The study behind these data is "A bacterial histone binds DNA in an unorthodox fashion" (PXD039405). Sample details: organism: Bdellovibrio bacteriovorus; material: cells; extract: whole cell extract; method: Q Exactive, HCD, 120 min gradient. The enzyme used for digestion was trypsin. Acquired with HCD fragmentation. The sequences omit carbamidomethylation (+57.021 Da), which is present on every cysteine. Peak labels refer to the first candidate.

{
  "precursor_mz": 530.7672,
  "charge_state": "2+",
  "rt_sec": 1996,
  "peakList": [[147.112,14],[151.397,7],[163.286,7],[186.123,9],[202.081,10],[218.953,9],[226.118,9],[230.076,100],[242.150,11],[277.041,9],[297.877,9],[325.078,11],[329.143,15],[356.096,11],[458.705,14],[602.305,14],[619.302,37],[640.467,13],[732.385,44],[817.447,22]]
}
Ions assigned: b2 (230.076); y6 (732.385); y5 (619.302); b3 (329.143); y1 (147.112); a2 (202.081)
Putative IDs:
  DNVIDKNDK - 0.99
Modified residues: none; Formula: C43H73N13O18; Calculated mass: 1059.5197 Da; Share of listed intensity explained: 58%; Protein match: EF-hand domain-containing protein (B9G79_05675, A0A1Z3N6J7); Residues the ladder does not order: D1-N2, D5-D8